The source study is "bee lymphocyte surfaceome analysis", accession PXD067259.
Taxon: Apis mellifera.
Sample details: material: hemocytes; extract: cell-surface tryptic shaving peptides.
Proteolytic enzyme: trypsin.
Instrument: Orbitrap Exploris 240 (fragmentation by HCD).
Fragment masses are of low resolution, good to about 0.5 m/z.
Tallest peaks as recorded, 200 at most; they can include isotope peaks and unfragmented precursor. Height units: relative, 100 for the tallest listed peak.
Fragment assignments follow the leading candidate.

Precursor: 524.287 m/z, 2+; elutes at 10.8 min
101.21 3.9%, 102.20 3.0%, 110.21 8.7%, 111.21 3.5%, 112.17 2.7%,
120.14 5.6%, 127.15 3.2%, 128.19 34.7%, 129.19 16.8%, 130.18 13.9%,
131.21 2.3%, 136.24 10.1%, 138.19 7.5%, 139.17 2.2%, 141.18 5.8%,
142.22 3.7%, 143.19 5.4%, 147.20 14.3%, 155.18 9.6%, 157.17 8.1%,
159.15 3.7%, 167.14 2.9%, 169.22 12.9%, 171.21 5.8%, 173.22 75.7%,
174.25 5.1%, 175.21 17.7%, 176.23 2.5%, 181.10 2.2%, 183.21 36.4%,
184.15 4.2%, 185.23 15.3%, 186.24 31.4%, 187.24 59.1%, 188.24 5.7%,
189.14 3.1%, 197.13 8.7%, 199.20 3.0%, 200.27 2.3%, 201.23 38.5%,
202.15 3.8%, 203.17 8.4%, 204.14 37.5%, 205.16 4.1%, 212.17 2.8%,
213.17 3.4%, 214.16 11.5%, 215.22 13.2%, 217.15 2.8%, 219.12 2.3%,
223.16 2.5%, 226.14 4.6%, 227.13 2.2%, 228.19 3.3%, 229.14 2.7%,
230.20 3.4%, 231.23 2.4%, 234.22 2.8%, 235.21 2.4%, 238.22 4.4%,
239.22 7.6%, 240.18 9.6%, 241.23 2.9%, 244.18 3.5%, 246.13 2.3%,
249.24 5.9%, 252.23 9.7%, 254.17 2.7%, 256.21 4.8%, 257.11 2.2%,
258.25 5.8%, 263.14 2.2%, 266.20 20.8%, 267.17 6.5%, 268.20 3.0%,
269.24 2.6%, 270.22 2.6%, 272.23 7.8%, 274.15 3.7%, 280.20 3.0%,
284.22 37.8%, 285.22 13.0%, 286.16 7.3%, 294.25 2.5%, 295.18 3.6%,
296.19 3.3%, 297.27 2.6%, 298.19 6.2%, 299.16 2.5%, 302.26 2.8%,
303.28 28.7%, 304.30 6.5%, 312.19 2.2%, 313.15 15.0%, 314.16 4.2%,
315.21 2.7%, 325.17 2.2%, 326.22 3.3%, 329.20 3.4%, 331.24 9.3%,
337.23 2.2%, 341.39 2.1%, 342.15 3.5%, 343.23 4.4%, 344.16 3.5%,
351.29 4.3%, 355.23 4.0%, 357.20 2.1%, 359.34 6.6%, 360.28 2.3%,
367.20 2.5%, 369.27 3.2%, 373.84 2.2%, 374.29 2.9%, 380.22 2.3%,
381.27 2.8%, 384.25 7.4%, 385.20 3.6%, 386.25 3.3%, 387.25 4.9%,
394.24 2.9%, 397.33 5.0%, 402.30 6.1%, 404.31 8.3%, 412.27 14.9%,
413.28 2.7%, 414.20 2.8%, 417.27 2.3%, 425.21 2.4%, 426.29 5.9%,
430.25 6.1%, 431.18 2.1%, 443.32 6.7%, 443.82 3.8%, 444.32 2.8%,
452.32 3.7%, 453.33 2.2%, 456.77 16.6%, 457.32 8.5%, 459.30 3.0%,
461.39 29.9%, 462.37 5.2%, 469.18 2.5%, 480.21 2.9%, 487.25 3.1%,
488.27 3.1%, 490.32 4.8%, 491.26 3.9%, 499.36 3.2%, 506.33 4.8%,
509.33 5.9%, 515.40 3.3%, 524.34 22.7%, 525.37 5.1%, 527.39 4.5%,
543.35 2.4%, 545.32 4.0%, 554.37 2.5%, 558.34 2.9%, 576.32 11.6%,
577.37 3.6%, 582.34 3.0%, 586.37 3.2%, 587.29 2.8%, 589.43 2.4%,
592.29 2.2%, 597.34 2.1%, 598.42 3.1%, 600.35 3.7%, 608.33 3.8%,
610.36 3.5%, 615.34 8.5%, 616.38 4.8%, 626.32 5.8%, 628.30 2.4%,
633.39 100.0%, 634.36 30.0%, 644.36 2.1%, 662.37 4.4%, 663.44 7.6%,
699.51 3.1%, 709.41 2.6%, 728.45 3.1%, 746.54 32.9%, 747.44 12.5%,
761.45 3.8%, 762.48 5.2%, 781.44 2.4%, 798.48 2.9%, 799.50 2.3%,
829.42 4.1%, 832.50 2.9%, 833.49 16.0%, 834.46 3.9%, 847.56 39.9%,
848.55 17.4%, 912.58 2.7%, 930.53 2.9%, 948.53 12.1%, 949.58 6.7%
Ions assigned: 147.20 = y_1, 173.22 = a_2, 183.21 = b_2-H2O, 186.24 = y_2-H2O, 187.24 = y_2-NH3, 201.23 = b_2, 204.14 = y_2, 284.22 = b_3-H2O, 302.26 = b_3, 303.28 = y_3, 397.33 = b_4-H2O, 404.31 = y_4, 461.39 = y_5, 462.37 = y_5 isotope, 576.32 = y_6, 577.37 = y_6 isotope, 633.39 = y_7, 634.36 = y_7 isotope, 644.36 = b_7, 746.54 = y_8, 747.44 = y_8 isotope, 847.56 = y_9, 848.55 = y_9 isotope, 948.53 = y_10, 949.58 = y_10 isotope
Ranking: {"VTTIGDGTVGK": "very strong, 99%"}
Formula: C44H78N12O17 | Calculated monoisotopic mass: 1046.5608 Da | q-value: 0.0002 | Order not shown by the fragments: none